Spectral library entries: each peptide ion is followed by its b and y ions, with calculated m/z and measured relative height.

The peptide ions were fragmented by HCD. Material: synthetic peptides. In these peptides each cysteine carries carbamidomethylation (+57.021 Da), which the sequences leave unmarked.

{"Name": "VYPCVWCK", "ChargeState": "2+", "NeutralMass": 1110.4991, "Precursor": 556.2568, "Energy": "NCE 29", "msms": [[425.19,100,"y6^2"],[849.37,60,"y6"],[752.32,10,"y5"],[263.14,9,"b2"],[493.22,8,"y3"],[592.29,8,"y4"],[506.72,6,"y7^2"],[307.14,4,"y2"],[147.11,2,"y1"],[1012.44,1,"y7"],[376.66,1,"y5^2"],[520.22,1,"b4"],[965.40,1,"b7"]]}

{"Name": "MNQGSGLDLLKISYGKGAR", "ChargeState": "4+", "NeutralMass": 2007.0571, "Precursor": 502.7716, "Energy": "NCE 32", "msms": [[660.89,100,"y12^2"],[738.39,77,"y7"],[490.29,64,"y9^2"],[817.96,57,"y16^2"],[851.47,55,"y8"],[745.94,54,"y14^2"],[246.09,44,"b2"],[497.63,43,"y14^3"],[488.29,41,"y5"],[546.83,40,"y10^2"],[603.37,38,"y11^2"],[545.65,36,"y16^3"],[303.18,31,"y3"],[526.64,31,"y15^3"],[651.36,28,"y6"],[717.43,23,"y13^2"],[789.45,22,"y15^2"],[979.57,20,"y9"],[426.24,19,"y8^2"],[175.12,19,"y1"],[478.62,19,"y13^3"],[369.70,18,"y7^2"],[440.93,17,"y12^3"],[326.18,14,"y6^2"],[402.58,12,"y11^3"],[244.65,11,"y5^2"],[431.27,11,"y4"],[374.15,8,"b3"],[588.33,7,"y17^3"],[364.89,7,"y10^3"],[679.36,5,"b13^2"],[216.14,4,"y4^2"]]}

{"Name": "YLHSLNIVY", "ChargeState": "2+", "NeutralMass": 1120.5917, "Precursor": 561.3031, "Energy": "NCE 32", "msms": [[728.37,100,"b6"],[841.46,81,"b7"],[182.08,52,"y1"],[281.15,22,"y2"],[414.21,18,"b3"],[614.33,13,"b5"],[501.25,11,"b4"],[364.69,7,"b6^2"],[940.53,7,"b8"],[421.23,4,"b7^2"],[277.15,1,"b2"]]}

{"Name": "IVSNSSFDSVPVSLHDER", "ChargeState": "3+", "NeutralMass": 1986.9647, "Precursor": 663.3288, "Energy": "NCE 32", "msms": [[952.48,100,"y8"],[476.75,30,"y8^2"],[213.16,24,"b2"],[304.16,23,"y2"],[756.36,21,"y6"],[556.25,11,"y4"],[1253.61,6,"y11"],[1138.59,6,"y10"],[855.43,6,"y7"],[669.33,5,"y5"],[1051.55,5,"y9"],[175.12,4,"y1"],[300.19,4,"b3"],[627.31,3,"y11^2"],[1400.68,3,"y12"],[378.69,3,"y6^2"],[419.19,3,"y3"],[700.84,2,"y12^2"],[787.88,2,"y14^2"],[744.36,2,"y13^2"],[278.63,2,"y4^2"],[526.28,2,"y9^2"],[428.22,1,"y7^2"],[569.80,1,"y10^2"],[501.27,1,"b5"],[1487.71,1,"y13"],[937.95,1,"y17^2"],[844.90,1,"y15^2"],[414.23,1,"b4"],[735.37,1,"b7"],[1574.74,1,"y14"],[588.30,1,"b6"],[335.17,1,"y5^2"]]}

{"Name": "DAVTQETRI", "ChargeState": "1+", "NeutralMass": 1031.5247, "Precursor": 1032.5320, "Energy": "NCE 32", "msms": [[917.51,100,"y8"],[389.25,31,"y3"],[901.44,18,"b8"],[286.14,13,"b3"],[387.19,11,"b4"],[644.29,7,"b6"],[187.07,6,"b2"],[646.35,5,"y5"],[515.25,4,"b5"],[518.29,3,"y4"],[747.40,3,"y6"],[745.34,3,"b7"],[288.20,2,"y2"]]}

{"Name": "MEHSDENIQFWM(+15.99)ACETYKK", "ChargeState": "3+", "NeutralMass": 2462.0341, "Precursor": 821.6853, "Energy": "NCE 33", "msms": [[843.29,100,"b7"],[956.38,55,"b8"],[899.43,45,"y7"],[1232.54,36,"y9"],[1084.44,30,"b9"],[1046.46,29,"y8"],[398.15,27,"b3"],[828.39,22,"y6"],[1379.61,19,"y10"],[539.32,18,"y4"],[729.25,17,"b6"],[1231.50,17,"b10"],[147.11,16,"y1"],[275.21,16,"y2"],[600.21,11,"b5"],[478.69,11,"b8^2"],[438.27,10,"y3"],[422.15,9,"b7^2"],[616.78,8,"y9^2"],[668.36,8,"y5"],[485.18,7,"b4"],[1033.45,6,"y16^2"],[523.74,5,"y8^2"],[616.26,5,"b10^2"],[782.81,4,"b12^2"]]}

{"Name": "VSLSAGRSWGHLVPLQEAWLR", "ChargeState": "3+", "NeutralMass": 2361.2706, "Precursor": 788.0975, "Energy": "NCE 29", "msms": [[1012.56,100,"y8"],[569.79,75,"b11^2"],[626.33,58,"b12^2"],[675.87,39,"b13^2"],[506.78,17,"y8^2"],[1111.63,15,"y9"],[1001.52,11,"b10"],[802.42,9,"y6"],[1032.05,7,"y18^2"],[1350.73,7,"b13"],[1088.59,5,"y19^2"],[1138.58,5,"b11"],[1224.71,5,"y10"],[915.50,5,"y7"],[545.32,4,"y4"],[1132.11,4,"y20^2"],[674.36,4,"y5"],[175.12,3,"y1"],[187.11,3,"b2"],[988.53,3,"y17^2"],[944.49,3,"b9"],[1251.66,2,"b12"],[953.02,2,"y16^2"],[474.28,1,"y3"],[780.94,1,"b15^2"],[945.01,1,"b18^2"],[1094.59,1,"b20^2"],[681.39,1,"y11^2"],[844.97,1,"b16^2"],[671.38,1,"b7"],[288.20,1,"y2"],[758.42,1,"b8"],[909.49,1,"b17^2"],[387.22,1,"b4"],[924.51,1,"y15^2"],[458.26,1,"y7^2"],[458.26,1,"b5"],[401.71,1,"y6^2"]]}

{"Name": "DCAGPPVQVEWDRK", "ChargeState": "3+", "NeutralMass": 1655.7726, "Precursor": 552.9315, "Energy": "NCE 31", "msms": [[627.34,100,"y10^2"],[655.85,53,"y11^2"],[691.36,47,"y12^2"],[276.06,36,"b2"],[1156.61,19,"y9"],[733.36,14,"y5"],[832.43,14,"y6"],[578.81,13,"y9^2"],[303.21,12,"y2"],[960.49,11,"y7"],[604.32,10,"y4"],[347.10,6,"b3"],[404.12,5,"b4"],[1059.56,4,"y8"],[501.18,4,"b5"],[147.11,4,"y1"],[418.24,3,"y3"],[598.23,2,"b6"],[480.75,2,"y7^2"],[697.30,2,"b7"],[416.72,1,"y6^2"],[825.36,1,"b8"],[530.28,1,"y8^2"],[302.66,1,"y4^2"],[1253.66,1,"y10"],[367.19,1,"y5^2"],[771.38,1,"y13^2"],[152.11,1,"y2^2"],[924.42,1,"b9"]]}

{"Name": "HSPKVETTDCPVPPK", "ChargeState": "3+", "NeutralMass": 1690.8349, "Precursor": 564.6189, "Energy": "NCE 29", "msms": [[341.22,100,"y3"],[676.32,25,"b12^2"],[244.17,23,"y2"],[578.26,22,"b10^2"],[225.10,20,"b2"],[147.11,15,"y1"],[626.78,12,"b11^2"],[734.38,11,"y13^2"],[498.24,11,"b9^2"],[913.44,9,"y8"],[1014.49,9,"y9"],[812.40,9,"y7"],[777.90,8,"y14^2"],[724.85,6,"b13^2"],[537.34,6,"y5"],[697.37,5,"y6"],[390.21,4,"b7^2"],[275.16,4,"b5^2"],[1143.54,3,"y10"],[1155.51,3,"b10"],[450.25,2,"b4"],[339.68,2,"b6^2"],[507.75,2,"y9^2"],[171.11,2,"y3^2"]]}

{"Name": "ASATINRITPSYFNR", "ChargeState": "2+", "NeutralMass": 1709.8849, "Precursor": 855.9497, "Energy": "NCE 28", "msms": [[175.12,100,"y1"],[884.43,75,"y7"],[783.38,62,"y6"],[928.52,52,"b9"],[714.39,38,"b7"],[1536.78,34,"b14"],[436.23,24,"y3"],[599.29,20,"y4"],[289.16,20,"y2"]]}